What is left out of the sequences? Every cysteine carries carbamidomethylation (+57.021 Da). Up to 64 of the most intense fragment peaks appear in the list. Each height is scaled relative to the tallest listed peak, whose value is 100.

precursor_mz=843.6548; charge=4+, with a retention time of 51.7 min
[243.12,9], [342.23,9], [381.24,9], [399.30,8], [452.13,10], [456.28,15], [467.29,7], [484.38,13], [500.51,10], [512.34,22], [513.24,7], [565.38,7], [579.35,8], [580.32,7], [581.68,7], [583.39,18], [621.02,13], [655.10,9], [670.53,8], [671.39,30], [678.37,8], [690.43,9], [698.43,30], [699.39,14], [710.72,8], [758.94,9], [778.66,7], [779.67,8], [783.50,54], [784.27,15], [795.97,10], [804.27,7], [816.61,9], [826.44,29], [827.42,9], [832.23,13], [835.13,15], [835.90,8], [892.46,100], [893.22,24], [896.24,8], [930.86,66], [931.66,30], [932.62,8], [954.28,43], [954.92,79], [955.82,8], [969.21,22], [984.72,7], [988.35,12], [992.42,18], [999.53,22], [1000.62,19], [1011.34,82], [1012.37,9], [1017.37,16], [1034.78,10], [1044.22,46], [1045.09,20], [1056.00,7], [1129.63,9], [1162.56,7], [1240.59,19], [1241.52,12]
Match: LEVGLADPQDEHPHIDSVTGVYPHADFQER
Conf.: 99%
PTMs: none
Formula: C148H219N41O50
Cleavages seen: 13 of 29
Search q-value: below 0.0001
From protein: NADH-quinone oxidoreductase subunit C (nuoC, U1GDX5)
Organism: Cutibacterium granulosum
Residues the ladder does not order: L1-E2, P8-H12, P13-I15, D16-V18, T19-G20, P23-D26, F27-R30
Assignments: 892.46: y(23)+++; 930.86: y(24)+++; 1044.22: y(28)+++; 954.28: y(25)+++; 698.43: b(7); 826.44: b(15)++; 999.53: y(8); 512.34: b(5); 583.39: b(6); 699.39: b(7) iso1; 484.38: a(5); 500.51: y(8)++; 1034.78: y(18)++; 243.12: b(2); 342.23: b(3); 690.43: y(18)+++; 381.24: b(4)-H2O; 399.30: b(4); 710.72: y(12)++; 579.35: y(4); 513.24: b(5) iso1; 1056.00: b(20)++; 1162.56: y(9); 565.38: b(6)-H2O; 581.68: y(9)++

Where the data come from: Sample species: Cutibacterium granulosum DSM 20700. The protein sample was treated with trypsin for digestion. Instrument: Orbitrap Fusion Lumos; fragmentation: CID. Fragments were measured at unit resolution, so match them within 0.5 m/z.